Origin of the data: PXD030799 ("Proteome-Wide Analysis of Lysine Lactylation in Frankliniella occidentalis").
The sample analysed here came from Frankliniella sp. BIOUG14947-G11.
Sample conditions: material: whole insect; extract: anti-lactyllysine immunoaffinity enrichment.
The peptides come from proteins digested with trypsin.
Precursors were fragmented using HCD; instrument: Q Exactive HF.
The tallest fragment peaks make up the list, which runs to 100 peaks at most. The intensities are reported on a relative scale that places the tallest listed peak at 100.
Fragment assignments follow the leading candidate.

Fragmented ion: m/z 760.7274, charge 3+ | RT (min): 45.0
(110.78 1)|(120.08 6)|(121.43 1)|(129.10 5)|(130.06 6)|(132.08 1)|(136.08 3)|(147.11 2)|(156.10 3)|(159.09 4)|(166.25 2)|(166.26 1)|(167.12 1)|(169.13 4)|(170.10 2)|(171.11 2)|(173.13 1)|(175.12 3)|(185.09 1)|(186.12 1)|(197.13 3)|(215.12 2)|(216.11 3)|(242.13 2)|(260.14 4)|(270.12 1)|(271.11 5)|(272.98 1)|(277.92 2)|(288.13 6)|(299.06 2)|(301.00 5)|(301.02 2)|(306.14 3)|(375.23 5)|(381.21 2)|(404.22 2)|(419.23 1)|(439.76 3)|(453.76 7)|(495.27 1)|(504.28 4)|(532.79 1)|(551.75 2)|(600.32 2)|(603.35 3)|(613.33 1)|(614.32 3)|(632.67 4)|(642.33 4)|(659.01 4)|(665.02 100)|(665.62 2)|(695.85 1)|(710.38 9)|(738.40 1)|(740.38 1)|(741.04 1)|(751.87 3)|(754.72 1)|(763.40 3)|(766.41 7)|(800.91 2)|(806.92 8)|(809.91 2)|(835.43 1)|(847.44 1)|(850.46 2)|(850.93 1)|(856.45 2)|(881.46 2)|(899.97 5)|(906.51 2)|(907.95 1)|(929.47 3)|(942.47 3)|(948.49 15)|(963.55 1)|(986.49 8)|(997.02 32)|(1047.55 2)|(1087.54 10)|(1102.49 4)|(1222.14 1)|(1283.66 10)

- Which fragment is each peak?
  * 175.12 = y1
* 375.23 = y2
* 504.28 = y3
* 603.35 = y4
* 766.41 = y5
* 929.47 = y6
* 986.49 = y7
* 1087.54 = y8
* 1283.66 = y10
* 642.33 = y10^2+
* 763.40 = y13^2+
* 806.92 = y14^2+
* 856.45 = y15^2+
* 899.97 = y16^2+
* 948.49 = y17^2+
* 632.67 = y17^3+
* 997.02 = y18^2+
* 665.02 = y18^3+
* 1047.55 = y19^2+
* 288.13 = b2
* 847.44 = y15-H2O^2+
* 270.12 = b2-H2O
* 260.14 = a2
* 754.72 = precursor-H2O^3+
* 381.21 = internal PPSV
* 136.08 = imm. Y
* 159.09 = imm. W

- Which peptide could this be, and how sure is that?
  WTPPSVSGGKPVTGYYVEK[Lactyl]R, 0.90